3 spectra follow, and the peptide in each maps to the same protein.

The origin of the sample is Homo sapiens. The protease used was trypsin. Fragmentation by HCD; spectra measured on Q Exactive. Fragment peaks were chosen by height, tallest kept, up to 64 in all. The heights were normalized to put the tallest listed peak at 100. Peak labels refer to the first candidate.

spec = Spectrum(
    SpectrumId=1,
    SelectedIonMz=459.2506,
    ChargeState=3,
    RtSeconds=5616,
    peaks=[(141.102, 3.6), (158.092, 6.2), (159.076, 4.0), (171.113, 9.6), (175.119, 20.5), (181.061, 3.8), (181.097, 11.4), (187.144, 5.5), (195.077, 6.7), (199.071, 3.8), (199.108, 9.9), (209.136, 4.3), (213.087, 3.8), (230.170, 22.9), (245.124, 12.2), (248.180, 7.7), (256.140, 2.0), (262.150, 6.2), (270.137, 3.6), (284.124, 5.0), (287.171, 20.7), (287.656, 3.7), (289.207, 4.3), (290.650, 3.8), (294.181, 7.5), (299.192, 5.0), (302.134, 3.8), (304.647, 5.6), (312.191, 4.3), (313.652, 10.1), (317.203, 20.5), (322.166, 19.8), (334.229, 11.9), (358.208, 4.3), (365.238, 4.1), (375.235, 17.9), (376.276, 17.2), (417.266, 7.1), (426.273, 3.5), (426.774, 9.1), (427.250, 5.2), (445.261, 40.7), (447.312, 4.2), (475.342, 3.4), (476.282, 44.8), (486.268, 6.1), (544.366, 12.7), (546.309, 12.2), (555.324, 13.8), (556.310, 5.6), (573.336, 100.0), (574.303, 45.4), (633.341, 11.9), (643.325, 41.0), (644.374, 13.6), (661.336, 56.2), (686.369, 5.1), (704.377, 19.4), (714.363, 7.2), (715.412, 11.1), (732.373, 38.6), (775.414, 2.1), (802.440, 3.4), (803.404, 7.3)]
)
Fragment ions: y1 175.119, y2 262.150, y3 375.235, y4 476.282, y5 573.336, y5²⁺ 287.171, y6 644.374, y7 715.412, y7²⁺ 358.208, y8 802.440, b1 317.203, b2 445.261, b3 574.303, b4 661.336, b5 732.373, b6 803.404, y1-NH3 158.092, y2-NH3 245.124, y5-H2O 555.324, y5-NH3 556.310, b2-H2O 427.250, b4-H2O 643.325, b5-H2O 714.363, a1 289.207, a2 417.266, a3 546.309, a4 633.341, a5 704.377, a6 775.414, SA internal 159.076, PT-CO internal 171.113, PT-H2O internal 181.097, PT internal 199.108, PTL-H2O internal 294.181, PTL internal 312.191, cleaved tag 230.170
Match: [TMT6plex]-SQESAAPTLSR
Conf.: very strong, 99%
Alternatives: none close

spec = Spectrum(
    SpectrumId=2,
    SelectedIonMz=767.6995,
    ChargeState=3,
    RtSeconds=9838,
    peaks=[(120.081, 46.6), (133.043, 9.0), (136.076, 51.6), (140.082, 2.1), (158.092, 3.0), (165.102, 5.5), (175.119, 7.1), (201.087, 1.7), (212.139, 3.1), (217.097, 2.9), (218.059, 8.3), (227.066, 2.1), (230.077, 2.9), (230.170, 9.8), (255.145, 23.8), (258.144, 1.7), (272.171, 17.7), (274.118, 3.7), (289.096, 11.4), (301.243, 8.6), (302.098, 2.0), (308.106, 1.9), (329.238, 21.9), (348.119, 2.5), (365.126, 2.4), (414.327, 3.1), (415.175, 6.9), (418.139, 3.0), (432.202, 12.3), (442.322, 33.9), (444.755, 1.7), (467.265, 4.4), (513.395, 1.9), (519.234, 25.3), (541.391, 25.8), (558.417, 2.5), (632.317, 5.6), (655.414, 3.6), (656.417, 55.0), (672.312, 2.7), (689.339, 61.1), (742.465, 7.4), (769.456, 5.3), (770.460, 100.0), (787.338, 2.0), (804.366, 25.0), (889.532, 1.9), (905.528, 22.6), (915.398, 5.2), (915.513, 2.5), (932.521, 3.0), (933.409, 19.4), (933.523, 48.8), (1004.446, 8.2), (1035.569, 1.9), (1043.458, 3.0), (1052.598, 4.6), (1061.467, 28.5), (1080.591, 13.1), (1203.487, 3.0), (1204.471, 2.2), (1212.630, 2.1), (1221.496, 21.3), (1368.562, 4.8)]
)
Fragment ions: y1 175.119, y2 272.171, y3 432.202, y4 519.234, y5 632.317, y6 689.339, y7 804.366, y8 933.409, y9 1004.446, y10 1061.467, y11 1221.496, y12 1368.562, b1 329.238, b2 442.322, b3 541.391, b4 656.417, b5 770.460, b6 933.523, b7 1080.591, y1-NH3 158.092, y2-NH3 255.145, y3-NH3 415.175, y6-NH3 672.312, y7-NH3 787.338, y8-H2O 915.398, y10-H2O 1043.458, y11-H2O 1203.487, y11-NH3 1204.471, b6-H2O 915.513, a1 301.243, a2 414.327, a3 513.395, a5 742.465, a6 905.528, a7 1052.598, AE internal 201.087, C[Carbamidomethyl]G internal 218.059, DN internal 230.077, GLS internal 258.144, C[Carbamidomethyl]GA internal 289.096, EDG internal 302.098, FC[Carbamidomethyl] internal 308.106, FC[Carbamidomethyl]G internal 365.126, C[Carbamidomethyl]GAE internal 418.139, imm. F 120.081, imm. C(cam) 133.043, imm. Y 136.076, cleaved tag 230.170
Match: [TMT6plex]-VLVDNYFC[Carbamidomethyl]GAEDGLSC[Carbamidomethyl]PR
Conf.: very strong, 99%
Alternatives: none close

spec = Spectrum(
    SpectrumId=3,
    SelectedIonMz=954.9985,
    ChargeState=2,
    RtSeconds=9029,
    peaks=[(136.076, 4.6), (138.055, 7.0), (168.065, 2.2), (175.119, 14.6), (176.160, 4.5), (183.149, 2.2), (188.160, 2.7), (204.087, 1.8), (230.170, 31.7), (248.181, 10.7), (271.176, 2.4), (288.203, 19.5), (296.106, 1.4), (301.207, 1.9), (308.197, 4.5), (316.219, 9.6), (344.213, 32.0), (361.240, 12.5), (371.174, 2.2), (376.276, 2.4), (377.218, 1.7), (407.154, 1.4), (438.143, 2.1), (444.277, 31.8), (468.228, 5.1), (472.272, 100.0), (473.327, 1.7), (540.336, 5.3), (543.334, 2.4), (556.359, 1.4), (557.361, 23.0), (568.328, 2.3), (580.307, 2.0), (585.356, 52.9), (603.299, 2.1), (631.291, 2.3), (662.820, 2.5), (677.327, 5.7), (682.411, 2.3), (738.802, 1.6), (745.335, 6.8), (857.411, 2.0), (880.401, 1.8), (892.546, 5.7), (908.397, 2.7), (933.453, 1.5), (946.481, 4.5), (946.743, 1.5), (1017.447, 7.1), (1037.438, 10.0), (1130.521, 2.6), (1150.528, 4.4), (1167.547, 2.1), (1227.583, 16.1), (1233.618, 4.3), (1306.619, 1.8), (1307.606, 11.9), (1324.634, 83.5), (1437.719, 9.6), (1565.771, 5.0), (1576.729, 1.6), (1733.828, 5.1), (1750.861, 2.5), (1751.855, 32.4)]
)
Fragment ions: y1 175.119, y2 288.203, y4 580.307, y6 857.411, y7 1017.447, y8 1130.521, y9 1227.583, y10 1324.634, y10²⁺ 662.820, y11 1437.719, y12 1565.771, b1 344.213, b2 472.272, b3 585.356, b4 682.411, b6 892.546, y2-NH3 271.176, y5-NH3 677.327, y10-H2O 1306.619, y10-NH3 1307.606, b3-NH3 568.328, a1 316.219, a2 444.277, a3 557.361, parent-NH3²⁺ 946.481, LPP internal 308.197, PIC[Carbamidomethyl] internal 371.174, NYE internal 407.154, C[Carbamidomethyl]YN internal 438.143, PPIC[Carbamidomethyl] internal 468.228, PPIC[Carbamidomethyl]Y internal 631.291, PPIC[Carbamidomethyl]YN internal 745.335, imm. Y 136.076, cleaved tag 230.170
Match: [TMT6plex]-NQLPPIC[Carbamidomethyl]YNYEIR
Conf.: very strong, 99%
Alternatives: none close

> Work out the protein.
Mucin-5AC (MUC5AC, P98088).